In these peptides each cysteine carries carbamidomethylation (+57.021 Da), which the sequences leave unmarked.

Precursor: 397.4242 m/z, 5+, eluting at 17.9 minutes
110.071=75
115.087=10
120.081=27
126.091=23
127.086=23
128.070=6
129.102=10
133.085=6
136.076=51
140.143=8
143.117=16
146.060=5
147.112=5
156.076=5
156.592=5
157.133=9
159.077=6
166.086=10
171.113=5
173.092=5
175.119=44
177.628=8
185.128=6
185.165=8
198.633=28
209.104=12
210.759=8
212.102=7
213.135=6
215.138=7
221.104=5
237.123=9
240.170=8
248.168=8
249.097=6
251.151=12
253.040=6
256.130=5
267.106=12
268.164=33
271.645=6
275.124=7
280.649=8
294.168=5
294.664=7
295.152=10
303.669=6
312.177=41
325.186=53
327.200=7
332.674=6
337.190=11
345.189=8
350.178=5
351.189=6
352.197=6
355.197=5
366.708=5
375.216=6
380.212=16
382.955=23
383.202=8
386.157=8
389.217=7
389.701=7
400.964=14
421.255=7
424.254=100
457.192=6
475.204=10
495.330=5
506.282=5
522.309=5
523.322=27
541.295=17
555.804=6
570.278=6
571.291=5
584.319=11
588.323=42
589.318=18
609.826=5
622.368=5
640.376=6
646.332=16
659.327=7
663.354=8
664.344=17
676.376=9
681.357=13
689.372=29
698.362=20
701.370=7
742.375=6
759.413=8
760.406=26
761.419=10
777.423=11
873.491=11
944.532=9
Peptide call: PK[+42.0106]GVVIEHHALATYLHR 0.99
Share of listed intensity explained: 57%
Measured neutral mass: 1982.085 Da
Order not fixed by the main ion series: P1-K2, I6-E7
Labelled peaks:
175.119 y1 +R
312.177 y2 +H
156.592 y2(2+)
213.135 y3(2+) +L
588.323 y4 +Y
294.664 y4(2+)
689.372 y5 +T
345.189 y5(2+)
760.406 y6 +A
873.491 y7 +L
944.532 y8 +A
541.295 y9(2+) +H
609.826 y10(2+) +H
268.164 b2 +PK[+42.0106]
325.186 b3 +G
424.254 b4 +V
523.322 b5 +V
555.804 b10(2+)
294.168 y2-H2O
295.152 y2-NH3
571.291 y4-NH3
240.170 a2
495.330 a5
157.133 AL-CO internal
173.092 AT internal
185.128 AL internal
209.104 HA internal
249.097 EH-H2O internal
251.151 LH internal
267.106 EH internal
275.124 HH internal
327.200 K[+42.0106]GV internal
475.204 EHHA internal
110.071 immonium H
126.091 immonium K(ac)-NH3
136.076 immonium Y
143.117 immonium K(ac)

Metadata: The sample was sourced from Streptomyces coelicolor. Mycelium from TSB with 50 mM glucose was lysed in urea buffer with deacetylase inhibitors, TCA-precipitated and trypsin-digested. Acetyl- or succinyl-lysine peptides were enriched with antibody beads and run by nanoLC-MS/MS, data-dependent top 20, on a Q Exactive Orbitrap. The sample: strain: M145; material: mycelium cells; medium: TSB with 50 mM glucose; time: log phase, 2 days. Protease: trypsin. Fragment spectra were generated by HCD and measured on Q Exactive HF-X.